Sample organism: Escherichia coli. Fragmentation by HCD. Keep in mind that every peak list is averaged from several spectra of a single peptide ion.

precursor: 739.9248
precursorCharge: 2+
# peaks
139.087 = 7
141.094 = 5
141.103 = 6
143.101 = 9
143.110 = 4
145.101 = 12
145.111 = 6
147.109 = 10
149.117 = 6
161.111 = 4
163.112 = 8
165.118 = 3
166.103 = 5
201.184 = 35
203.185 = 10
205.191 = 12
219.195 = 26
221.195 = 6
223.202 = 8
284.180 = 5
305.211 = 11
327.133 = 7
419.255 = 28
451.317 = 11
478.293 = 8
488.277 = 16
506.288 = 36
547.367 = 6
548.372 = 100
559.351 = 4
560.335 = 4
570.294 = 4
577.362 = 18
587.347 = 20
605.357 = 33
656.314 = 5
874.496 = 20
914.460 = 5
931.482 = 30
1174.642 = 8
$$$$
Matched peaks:
- 451.317: y1
- 548.372: y2
- 874.496: y5
- 419.255: b1
- 506.288: b2
- 605.357: b3
- 931.482: b6
- 488.277: b2-H2O
- 587.347: b3-H2O
- 914.460: b6-NH3
- 478.293: a2
- 577.362: a3
- 327.133: int(PND)
- 305.211: whole tag
Sequences that fit:
  [iTRAQ8plex]-NSVPNDPK[iTRAQ8plex]	99%
Mods: an iTRAQ 8-plex tag on the N-terminus and an iTRAQ 8-plex tag on K8
Backbone bonds with an ion: 5 of 7